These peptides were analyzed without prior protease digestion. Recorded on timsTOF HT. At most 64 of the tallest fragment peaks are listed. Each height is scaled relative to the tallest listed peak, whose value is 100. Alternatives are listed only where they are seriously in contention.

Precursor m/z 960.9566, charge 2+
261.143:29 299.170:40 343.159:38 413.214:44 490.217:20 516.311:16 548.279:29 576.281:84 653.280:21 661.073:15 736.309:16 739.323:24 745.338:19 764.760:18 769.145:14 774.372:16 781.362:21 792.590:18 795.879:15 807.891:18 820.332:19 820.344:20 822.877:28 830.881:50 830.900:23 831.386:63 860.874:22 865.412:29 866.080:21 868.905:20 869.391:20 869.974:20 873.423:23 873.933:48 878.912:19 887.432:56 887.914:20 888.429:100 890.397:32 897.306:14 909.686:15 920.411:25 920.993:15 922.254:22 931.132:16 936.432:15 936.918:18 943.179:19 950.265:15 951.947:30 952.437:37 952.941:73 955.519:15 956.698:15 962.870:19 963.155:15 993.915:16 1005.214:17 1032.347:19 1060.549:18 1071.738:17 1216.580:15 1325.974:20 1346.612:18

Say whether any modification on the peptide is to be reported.
The answer is no.

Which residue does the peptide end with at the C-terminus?
Residue: glutamate (E).

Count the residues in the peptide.
16 amino acid residues.

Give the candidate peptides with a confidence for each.
ALNNYEDVIHVYDNIE
Confidence: 99%

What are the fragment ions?
y2 (261.143), y4 (490.217), y5 (653.280), y10 (1216.580), y14++ (868.905), b3 (299.170), b4 (413.214), b5 (576.281), b7 (820.344), b14++ (830.881), b15++ (887.432), b15-NH3++ (878.912), a5 (548.279), prec-H2O++ (951.947), prec-NH3++ (952.437), int(DNI) (343.159), b14++ isotope (831.386), prec-NH3++ isotope (952.941)

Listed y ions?
y2, y4, y5, y10 and y14.